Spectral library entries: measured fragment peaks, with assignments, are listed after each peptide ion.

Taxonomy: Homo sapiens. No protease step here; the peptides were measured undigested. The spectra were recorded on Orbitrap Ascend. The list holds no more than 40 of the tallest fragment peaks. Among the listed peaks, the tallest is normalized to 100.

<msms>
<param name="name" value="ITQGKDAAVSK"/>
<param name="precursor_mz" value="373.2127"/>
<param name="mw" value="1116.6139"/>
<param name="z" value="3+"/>
<moz>110.071 119.082 129.102 130.086 142.123 147.113 187.145 195.077 215.140 216.134 230.114 234.145 239.114 258.109 268.978 268.997 270.975 285.010 287.007 333.215 355.070 357.068 404.250 412.183 443.246 475.288 542.294 554.258 572.313 590.315 629.325 652.341 672.331 718.408 771.400 775.432 886.465 951.492 986.528 1004.539</moz>
<h>7.0 8.1 39.6 15.0 9.5 12.9 9.7 8.0 3.8 11.3 12.0 37.8 3.7 3.6 7.9 3.7 12.4 28.8 51.7 7.8 76.5 100.0 7.3 3.9 14.5 10.2 5.8 3.8 6.5 20.3 3.3 4.3 4.4 4.7 4.9 51.6 32.8 16.5 4.4 37.8</h>
<ion>"" "" "y1-H2O" "y1-NH3" "" "y1" "a2" "" "b2" "y2-H2O" "internal TQ" "y2" "" "internal DAA" "" "" "" "" "" "y3" "" "" "y4" "" "y9-H2O 2+" "y5" "" "" "" "y6" "" "" "" "y7" "" "y8" "y9-NH3" "" "y10-H2O" "y10"</ion>
</msms>
Match confidence: 0.99

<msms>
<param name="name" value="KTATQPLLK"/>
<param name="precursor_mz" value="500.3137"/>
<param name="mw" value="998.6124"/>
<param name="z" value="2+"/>
<moz>120.081 129.102 130.086 147.113 157.097 159.113 184.073 226.119 244.129 260.197 261.156 338.136 341.158 345.248 359.169 374.240 470.336 482.259 483.297 491.307 514.273 599.360 626.380 627.358 630.228 685.405 699.440 712.446 723.455 740.440 749.358 770.479 814.362 852.491 853.512 854.486 855.468 871.523 885.405 982.595</moz>
<h>9.9 77.1 21.0 20.8 8.5 7.7 7.2 15.0 8.3 7.2 20.6 7.7 12.0 7.2 12.3 9.8 19.4 8.9 7.7 17.1 14.4 8.9 10.3 45.9 11.3 19.4 7.9 17.4 7.9 62.4 11.0 44.9 13.0 13.7 23.7 45.3 23.5 100.0 11.0 63.5</h>
<ion>"" "y1-H2O" "y1-NH3" "y1" "" "" "" "internal QP" "" "y2" "" "" "" "" "" "" "y4" "" "" "precursor-H2O 2+" "" "" "" "" "" "" "y6" "" "" "b7" "" "y7" "" "" "b8" "y8-NH3" "" "y8" "" ""</ion>
</msms>
Match confidence: 0.99

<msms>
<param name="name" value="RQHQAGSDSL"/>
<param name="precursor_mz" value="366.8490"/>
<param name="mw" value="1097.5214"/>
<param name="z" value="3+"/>
<moz>110.071 120.081 129.066 129.102 130.087 159.113 166.087 220.130 232.884 254.161 259.833 261.649 288.172 297.166 311.165 312.488 316.487 322.492 322.811 332.495 338.805 339.676 361.537 394.232 411.757 420.271 422.225 452.263 461.789 480.258 550.284 617.318 621.329 678.337 695.049 732.591 765.375 880.403 1014.014 1044.667</moz>
<h>33.6 78.1 12.5 57.3 12.3 14.3 13.4 19.3 11.2 34.1 10.0 11.0 17.9 10.0 15.7 18.0 10.3 62.8 10.5 17.6 26.0 28.4 10.3 11.1 14.6 17.0 48.1 17.2 18.1 32.8 100.0 11.1 12.0 9.8 9.9 40.6 20.0 71.8 11.3 27.9</h>
<ion>"immonium H" "" "" "" "" "" "" "" "" "" "" "" "" "" "b5 2+" "" "" "" "" "" "" "b6 2+" "" "a3" "" "" "b3" "" "" "" "b4" "" "" "b6" "" "" "b7" "b8" "" ""</ion>
</msms>
Match confidence: 0.99